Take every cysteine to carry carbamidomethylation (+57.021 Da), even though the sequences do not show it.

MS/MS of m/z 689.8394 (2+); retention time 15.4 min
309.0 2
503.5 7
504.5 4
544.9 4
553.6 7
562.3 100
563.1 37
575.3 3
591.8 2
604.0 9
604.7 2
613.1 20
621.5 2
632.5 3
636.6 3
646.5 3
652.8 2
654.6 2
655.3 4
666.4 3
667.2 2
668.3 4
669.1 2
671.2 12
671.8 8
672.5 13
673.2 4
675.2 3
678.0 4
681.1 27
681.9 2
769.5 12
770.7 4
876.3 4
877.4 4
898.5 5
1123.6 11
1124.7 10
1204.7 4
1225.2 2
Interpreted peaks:
* 503.5 = y5
* 562.3 = y10^2+
* 604.0 = y11-H2O^2+
* 613.1 = y11^2+
* 632.5 = y6
* 681.1 = p-H2O^2+
* 769.5 = y7
* 770.7 = y7 isotope
* 876.3 = b8
* 898.5 = y8
* 1123.6 = y10
* 1124.7 = y10 isotope
* 1204.7 = b12
Putative IDs:
* GPTPQEHEGSALR [confident]
Chemical formula: C57H91N19O21; Calculated mass: 1377.6637 Da; Error: +0.4 ppm; Cleavages seen: 7 of 12; Neutral mass: 1377.664 Da; Residues whose order the peaks leave open: G1-P2, P4-Q5, G9-L12

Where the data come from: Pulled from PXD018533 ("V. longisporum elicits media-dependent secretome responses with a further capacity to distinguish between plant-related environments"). Sample species: Verticillium longisporum. The study compares the secreted proteins (exoproteome) of the vascular plant pathogen Verticillium longisporum grown in different media, including non-plant media, pectin-rich simulated xylem medium and xylem sap extracted from Brassica napus. Pre-grown mycelium was shifted into each medium for four days, and supernatant proteins were analysed by gel-based label-free LC-MS/MS. Conditions of this sample: strain: Vl43; material: culture supernatant (exoproteome); medium: simulated xylem medium; time: 4 days in test medium after 4 days pre-culture. The protease used was trypsin. Tandem mass spectra were obtained on LTQ Orbitrap Velos by means of CID fragmentation. Fragment masses are of low resolution, good to about 0.5 m/z.